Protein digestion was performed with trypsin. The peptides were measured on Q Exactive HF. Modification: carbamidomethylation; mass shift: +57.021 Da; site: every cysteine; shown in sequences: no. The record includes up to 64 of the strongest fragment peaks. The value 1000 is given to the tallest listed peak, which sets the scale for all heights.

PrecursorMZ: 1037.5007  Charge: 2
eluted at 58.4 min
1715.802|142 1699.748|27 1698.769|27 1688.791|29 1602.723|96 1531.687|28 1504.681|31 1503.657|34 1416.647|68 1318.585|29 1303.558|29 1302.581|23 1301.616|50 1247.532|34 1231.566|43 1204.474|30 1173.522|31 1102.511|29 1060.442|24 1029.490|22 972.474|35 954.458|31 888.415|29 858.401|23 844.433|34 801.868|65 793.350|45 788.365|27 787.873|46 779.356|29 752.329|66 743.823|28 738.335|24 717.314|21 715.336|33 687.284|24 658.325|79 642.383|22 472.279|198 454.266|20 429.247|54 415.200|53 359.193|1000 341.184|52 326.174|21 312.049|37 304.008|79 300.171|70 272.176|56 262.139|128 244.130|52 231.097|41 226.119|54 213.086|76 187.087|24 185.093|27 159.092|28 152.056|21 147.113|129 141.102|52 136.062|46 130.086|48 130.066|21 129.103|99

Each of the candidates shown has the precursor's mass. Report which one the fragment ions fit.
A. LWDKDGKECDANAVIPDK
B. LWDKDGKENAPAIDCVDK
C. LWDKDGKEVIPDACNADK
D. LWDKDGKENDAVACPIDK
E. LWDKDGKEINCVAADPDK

LWDKDGKECDANAVIPDK, option A.

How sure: near certain, 99%
Fragment matches:
129.103  y(1)-H2O+
130.086  y(1)-NH3+
147.113  y(1)+
159.092  imm(W)
185.093  internal PD-CO
213.086  internal PD
244.130  y(2)-H2O+
262.139  y(2)+
272.176  a(2)+
300.171  b(2)+
326.174  internal IPD
341.184  y(3)-H2O+
359.193  y(3)+
415.200  b(3)+
429.247  internal KDGK
454.266  y(4)-H2O+
472.279  y(4)+
642.383  y(6)+
658.325  b(5)+
715.336  b(6)+
743.823  b(13)-NH3++
752.329  b(13)++
793.350  b(14)-NH3++
801.868  b(14)++
858.401  b(15)++
954.458  b(8)-H2O+
972.474  b(8)+
1102.511  y(10)+
1231.566  y(11)+
1247.532  b(10)+
1318.585  b(11)+
1503.657  b(13)+
1531.687  y(14)+
1602.723  b(14)+
1698.769  b(15)-NH3+
1715.802  b(15)+